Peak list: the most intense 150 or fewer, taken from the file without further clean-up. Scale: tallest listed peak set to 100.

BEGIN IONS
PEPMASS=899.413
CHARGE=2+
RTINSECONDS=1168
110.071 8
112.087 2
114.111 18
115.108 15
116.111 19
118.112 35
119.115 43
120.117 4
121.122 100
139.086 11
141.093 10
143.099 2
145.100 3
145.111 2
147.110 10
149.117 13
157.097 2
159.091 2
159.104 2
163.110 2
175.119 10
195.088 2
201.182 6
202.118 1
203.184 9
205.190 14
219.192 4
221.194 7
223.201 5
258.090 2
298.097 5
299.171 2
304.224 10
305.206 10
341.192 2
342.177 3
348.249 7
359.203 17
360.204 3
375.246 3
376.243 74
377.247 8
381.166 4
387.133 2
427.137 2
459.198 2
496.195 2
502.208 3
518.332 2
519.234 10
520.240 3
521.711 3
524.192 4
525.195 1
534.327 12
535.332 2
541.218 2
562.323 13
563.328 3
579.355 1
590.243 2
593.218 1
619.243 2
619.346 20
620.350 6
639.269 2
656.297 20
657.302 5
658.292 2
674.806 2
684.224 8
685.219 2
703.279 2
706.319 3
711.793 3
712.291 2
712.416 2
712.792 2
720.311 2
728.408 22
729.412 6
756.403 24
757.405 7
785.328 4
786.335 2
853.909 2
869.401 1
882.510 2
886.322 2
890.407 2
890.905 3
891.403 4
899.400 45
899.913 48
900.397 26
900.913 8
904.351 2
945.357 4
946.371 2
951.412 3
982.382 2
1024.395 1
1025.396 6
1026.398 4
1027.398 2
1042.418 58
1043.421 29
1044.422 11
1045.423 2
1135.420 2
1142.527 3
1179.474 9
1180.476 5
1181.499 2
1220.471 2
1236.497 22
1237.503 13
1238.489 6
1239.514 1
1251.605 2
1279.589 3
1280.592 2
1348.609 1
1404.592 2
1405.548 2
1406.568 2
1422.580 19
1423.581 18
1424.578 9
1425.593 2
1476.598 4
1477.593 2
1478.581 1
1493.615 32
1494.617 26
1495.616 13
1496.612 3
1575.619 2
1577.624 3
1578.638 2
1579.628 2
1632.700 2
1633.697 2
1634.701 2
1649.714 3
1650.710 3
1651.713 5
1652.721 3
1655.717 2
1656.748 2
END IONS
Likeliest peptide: (itraq8)-AWGHPC(cam)EHC(cam)PSR
Match confidence: 0.99
Theoretical neutral mass: 1796.8142 Da | Intensity explained: 66% | Cleavages seen: 10 of 11 | Taxon: Penaeus vannamei
Annotation: 110.071 (immonium H), 112.087 (immonium R-NH3), 114.111 (reporter ion), 115.108 (reporter ion), 116.111 (reporter ion), 118.112 (reporter ion), 119.115 (reporter ion), 120.117 (reporter ion), 121.122 (reporter ion), 159.091 (immonium W), 175.119 (y1), 195.088 (int(GH)), 258.090 (int(PC(cam))), 298.097 (int(HC(cam))), 341.192 (y3-H2O), 342.177 (y3-NH3), 348.249 (a1), 359.203 (y3), 360.204 (y3 13C), 376.243 (b1), 377.247 (b1 13C), 381.166 (int(WGH)), 387.133 (int(PC(cam)E)), 427.137 (int(C(cam)EH)), 502.208 (y4-NH3), 519.234 (y4), 520.240 (y4 13C), 521.711 (y8^2), 524.192 (int(HPC(cam)E)), 525.195 (int(HPC(cam)E) 13C), 534.327 (a2), 535.332 (a2 13C), 562.323 (b2), 563.328 (b2 13C), 590.243 (y9^2), 619.346 (b3), 620.350 (b3 13C), 639.269 (y5-NH3), 656.297 (y5), 657.302 (y5 13C), 684.224 (int(PC(cam)EHC(cam))), 703.279 (y11-NH3^2), 711.793 (y11^2), 712.291 (y11^2 13C), 712.792 (y11^2 13C2), 720.311 (b9^2), 728.408 (a4), 729.412 (a4 13C), 756.403 (b4), 757.405 (b4 13C), 785.328 (y6), 786.335 (y6 13C), 890.407 (parent-H2O^2), 890.905 (parent-NH3^2), 891.403 (parent-NH3^2 13C), 945.357 (y7), 1024.395 (y8-H2O), 1025.396 (y8-NH3), 1026.398 (y8-NH3 13C), 1027.398 (y8-NH3 13C2), 1042.418 (y8), 1043.421 (y8 13C), 1044.422 (y8 13C2), 1045.423 (y8 13C3), 1142.527 (b7), 1179.474 (y9), 1180.476 (y9 13C), 1236.497 (y10), 1237.503 (y10 13C), 1279.589 (b8), 1280.592 (b8 13C), 1404.592 (y11-H2O), 1405.548 (y11-NH3), 1422.580 (y11), 1423.581 (y11 13C), 1424.578 (y11 13C2), 1425.593 (y11 13C3)

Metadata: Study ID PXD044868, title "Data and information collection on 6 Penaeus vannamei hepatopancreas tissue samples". Sample source (organism): Penaeus vannamei. Experimental condition: material: hepatopancreas; treatment: white spot syndrome virus infection; time: 12 h post infection. Enzymatic digestion was performed using trypsin. Instrument = Q Exactive HF.